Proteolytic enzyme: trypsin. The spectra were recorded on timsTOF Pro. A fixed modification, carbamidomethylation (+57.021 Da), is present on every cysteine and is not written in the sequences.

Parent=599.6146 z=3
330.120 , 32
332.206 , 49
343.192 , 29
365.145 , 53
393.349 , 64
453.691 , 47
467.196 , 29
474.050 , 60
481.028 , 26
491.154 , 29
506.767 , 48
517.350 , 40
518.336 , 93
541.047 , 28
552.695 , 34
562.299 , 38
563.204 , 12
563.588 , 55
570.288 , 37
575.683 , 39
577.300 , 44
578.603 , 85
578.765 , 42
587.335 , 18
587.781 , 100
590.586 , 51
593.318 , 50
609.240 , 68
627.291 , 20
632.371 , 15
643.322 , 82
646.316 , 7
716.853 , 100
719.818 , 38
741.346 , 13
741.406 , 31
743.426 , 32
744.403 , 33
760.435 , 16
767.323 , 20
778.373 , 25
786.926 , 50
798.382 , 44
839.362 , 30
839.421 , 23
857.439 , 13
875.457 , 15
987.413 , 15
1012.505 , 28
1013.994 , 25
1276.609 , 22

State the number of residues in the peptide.
The peptide is 14 residues long.

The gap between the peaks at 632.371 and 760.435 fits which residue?
The gap comes to 128.064. The residue that fits is glutamine (Q), residue mass 128.059.

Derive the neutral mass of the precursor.
1795.822 Da = 3 × (m/z − 1.00728).

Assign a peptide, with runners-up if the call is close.
NSYFICHDQDTIKR (confidence 99%)

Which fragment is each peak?
m/z 365.145: b3
m/z 506.767: y8 2+
m/z 517.350: y4
m/z 632.371: y5
m/z 643.322: y10 2+
m/z 716.853: y11 2+
m/z 760.435: y6
m/z 767.323: b6-H2O
m/z 798.382: y12 2+
m/z 857.439: y7-H2O
m/z 875.457: y7
m/z 1012.505: y8

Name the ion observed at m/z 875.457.
Peak m/z 875.457 -> y7: the last 7 residues (DQDTIKR), charge 1+.

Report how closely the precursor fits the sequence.
The computed m/z is 599.6177; the error is therefore -5.1 ppm.